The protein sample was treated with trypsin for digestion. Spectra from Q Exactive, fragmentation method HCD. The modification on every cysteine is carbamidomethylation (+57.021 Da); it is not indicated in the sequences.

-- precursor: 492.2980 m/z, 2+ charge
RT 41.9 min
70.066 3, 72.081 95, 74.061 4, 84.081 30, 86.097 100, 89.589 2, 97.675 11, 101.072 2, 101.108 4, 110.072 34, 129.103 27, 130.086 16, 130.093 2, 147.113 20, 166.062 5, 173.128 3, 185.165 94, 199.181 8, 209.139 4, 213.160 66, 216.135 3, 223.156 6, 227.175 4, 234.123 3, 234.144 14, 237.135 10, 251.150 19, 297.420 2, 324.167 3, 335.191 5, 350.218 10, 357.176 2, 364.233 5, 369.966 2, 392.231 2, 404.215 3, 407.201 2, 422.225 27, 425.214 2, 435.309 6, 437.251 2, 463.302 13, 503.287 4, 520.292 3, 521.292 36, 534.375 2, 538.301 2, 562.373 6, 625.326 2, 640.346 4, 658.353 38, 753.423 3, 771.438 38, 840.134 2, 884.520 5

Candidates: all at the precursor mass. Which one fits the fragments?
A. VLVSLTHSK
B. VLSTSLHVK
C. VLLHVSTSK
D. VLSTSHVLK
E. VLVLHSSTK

C; VLLHVSTSK. Matched b and y ion counts: 5 for A, 4 for B, 11 for C, 5 for D and 7 for E.

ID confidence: confident, 99%
Fragment assignments: 72.081 imm V | 74.061 imm T | 84.081 imm K-NH3 | 86.097 imm L/I | 101.108 imm K | 110.072 imm H | 129.103 y1-H2O | 130.086 y1-NH3 | 147.113 y1 | 185.165 a2 | 199.181 internal-LL-CO | 209.139 internal-HV-CO | 213.160 b2 | 216.135 y2-H2O | 223.156 internal-LH-CO | 227.175 internal-LL | 234.144 y2 | 237.135 internal-HV | 251.150 internal-LH | 324.167 internal-HVS | 335.191 y3 | 350.218 internal-LHV | 364.233 internal-LLH | 404.215 y4-H2O | 422.225 y4 | 425.214 internal-HVST | 435.309 a4 | 437.251 internal-LHVS | 463.302 b4 | 503.287 y5-H2O | 521.292 y5 | 534.375 a5 | 562.373 b5 | 640.346 y6-H2O | 658.353 y6 | 753.423 y7-H2O | 771.438 y7 | 884.520 y8